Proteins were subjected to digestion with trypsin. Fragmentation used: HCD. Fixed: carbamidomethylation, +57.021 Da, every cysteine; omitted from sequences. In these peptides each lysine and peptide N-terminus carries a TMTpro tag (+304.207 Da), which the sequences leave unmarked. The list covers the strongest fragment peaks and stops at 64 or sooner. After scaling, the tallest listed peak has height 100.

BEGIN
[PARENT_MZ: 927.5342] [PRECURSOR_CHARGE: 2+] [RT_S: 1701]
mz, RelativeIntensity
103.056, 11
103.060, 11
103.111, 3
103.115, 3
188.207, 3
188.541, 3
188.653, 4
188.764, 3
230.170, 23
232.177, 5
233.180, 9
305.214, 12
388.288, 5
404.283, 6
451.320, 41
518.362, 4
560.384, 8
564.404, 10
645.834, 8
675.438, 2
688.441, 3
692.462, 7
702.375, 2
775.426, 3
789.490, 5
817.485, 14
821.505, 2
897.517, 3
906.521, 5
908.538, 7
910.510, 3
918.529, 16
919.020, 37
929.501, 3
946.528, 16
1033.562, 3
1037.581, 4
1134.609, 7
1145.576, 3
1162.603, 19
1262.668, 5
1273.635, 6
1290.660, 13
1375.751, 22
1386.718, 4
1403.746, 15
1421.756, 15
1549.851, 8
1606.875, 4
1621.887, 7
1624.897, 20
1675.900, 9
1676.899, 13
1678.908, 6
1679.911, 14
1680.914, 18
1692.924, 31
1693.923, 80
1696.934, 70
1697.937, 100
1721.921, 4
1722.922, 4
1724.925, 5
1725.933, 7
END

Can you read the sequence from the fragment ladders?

The precursor ion at m/z 927.5342 carries charge 2+, so its neutral mass is 1853.054 Da.

y series, reading in from the C-terminus, initial value water plus a proton (19.018):
y1 451.320: +432.302 = K(+304.21)
y2 564.404: +113.084 = L/I
y3 692.462: +128.058 = Q
y4 821.505: +129.043 = E
y5 908.538: +87.033 = S
y6 1037.581: +129.043 = E
From the final y ion to the full peptide (MH+): 816.48 = residues left unassigned

b series | from N-terminus | start H+ (1.007):
b1 404.283: +403.276 = V with the terminal +304.21
b2 560.384: +156.101 = R
b3 688.441: +128.057 = Q
b4 817.485: +129.044 = E
b5 946.528: +129.043 = E
b6 1033.562: +87.034 = S
b7 1162.603: +129.041 = E
b8 1290.660: +128.057 = Q
b9 1403.746: +113.086 = L/I
What remains between the final b ion and the whole peptide (MH+, less water)? 432.30 = K(+304.21)

Peptide matched to the spectrum: VRQEESEQIK, computed mass 1853.050 Da. The masses do not tell L from I, so that choice is not read from the ladders.

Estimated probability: 0.99
Fragment ions: 451.320 -> y1 | 564.404 -> y2 | 692.462 -> y3 | 821.505 -> y4 | 908.538 -> y5 | 1037.581 -> y6 | 404.283 -> b1 | 560.384 -> b2 | 688.441 -> b3 | 817.485 -> b4 | 946.528 -> b5 | 1033.562 -> b6 | 1162.603 -> b7 | 1290.660 -> b8 | 645.834 -> b8²⁺ | 1403.746 -> b9 | 702.375 -> b9²⁺ | 675.438 -> y3-NH3 | 929.501 -> b5-NH3 | 1145.576 -> b7-NH3 | 1273.635 -> b8-NH3 | 1386.718 -> b9-NH3 | 789.490 -> a4 | 1134.609 -> a7 | 1262.668 -> a8 | 1375.751 -> a9 | 918.529 -> parent-H2O²⁺ | 919.020 -> parent-NH3²⁺ | 305.214 -> cleaved tag